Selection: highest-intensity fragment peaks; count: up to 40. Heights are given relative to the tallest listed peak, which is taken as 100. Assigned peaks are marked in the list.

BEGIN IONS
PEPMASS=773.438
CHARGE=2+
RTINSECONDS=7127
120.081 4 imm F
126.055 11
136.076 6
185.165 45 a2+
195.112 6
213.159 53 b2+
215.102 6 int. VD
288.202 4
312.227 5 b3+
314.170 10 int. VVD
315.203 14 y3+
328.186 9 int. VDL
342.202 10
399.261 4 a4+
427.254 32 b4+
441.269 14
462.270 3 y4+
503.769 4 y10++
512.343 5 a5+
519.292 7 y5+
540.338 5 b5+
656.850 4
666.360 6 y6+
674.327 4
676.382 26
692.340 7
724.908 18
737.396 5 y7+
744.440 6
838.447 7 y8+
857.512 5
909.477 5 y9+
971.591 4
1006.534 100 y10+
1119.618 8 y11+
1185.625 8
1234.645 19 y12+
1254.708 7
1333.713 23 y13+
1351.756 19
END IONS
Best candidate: IVVDLPATAFGFPAK
P(correct): 99%
Formula: C75H116N16O19
Monoisotopic mass: 1544.8603 Da
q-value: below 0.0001
Measured neutral mass: 1544.861 Da

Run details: The protein sample was treated with trypsin for digestion. Acquired on Orbitrap Exploris 480 with HCD.